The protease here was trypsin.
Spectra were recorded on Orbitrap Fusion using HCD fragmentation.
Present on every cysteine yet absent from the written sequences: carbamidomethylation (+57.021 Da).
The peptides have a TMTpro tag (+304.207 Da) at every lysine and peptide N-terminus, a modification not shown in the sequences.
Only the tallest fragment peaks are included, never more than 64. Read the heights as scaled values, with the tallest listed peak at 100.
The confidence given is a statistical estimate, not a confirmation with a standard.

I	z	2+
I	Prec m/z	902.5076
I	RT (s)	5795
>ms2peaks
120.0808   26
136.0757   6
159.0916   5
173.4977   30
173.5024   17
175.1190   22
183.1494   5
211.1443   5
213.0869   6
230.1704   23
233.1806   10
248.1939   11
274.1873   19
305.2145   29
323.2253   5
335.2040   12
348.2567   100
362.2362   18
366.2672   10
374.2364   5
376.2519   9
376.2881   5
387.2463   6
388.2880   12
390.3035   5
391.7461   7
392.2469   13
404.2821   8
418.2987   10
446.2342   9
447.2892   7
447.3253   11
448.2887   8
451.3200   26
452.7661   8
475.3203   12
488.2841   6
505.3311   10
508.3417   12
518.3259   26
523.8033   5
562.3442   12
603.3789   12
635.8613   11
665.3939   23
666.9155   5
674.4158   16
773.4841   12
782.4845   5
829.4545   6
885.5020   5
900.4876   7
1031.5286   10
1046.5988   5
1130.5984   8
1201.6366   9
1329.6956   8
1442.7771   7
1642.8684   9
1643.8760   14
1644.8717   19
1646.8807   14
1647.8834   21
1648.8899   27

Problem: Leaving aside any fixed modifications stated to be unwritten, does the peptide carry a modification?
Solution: None.

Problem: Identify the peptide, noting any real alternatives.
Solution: GLQAVMAALANGEVR
Confidence: very strong

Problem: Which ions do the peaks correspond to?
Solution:
175.12	y1
274.19	y2
305.21	intact tag
362.24	b1
447.33	a2
475.32	b2
603.38	b3
674.42	b4
773.48	b5
829.45	y8
900.49	y9
1031.53	y10
1046.60	b8
1130.60	y11
1201.64	y12
1329.70	y13
1442.78	y14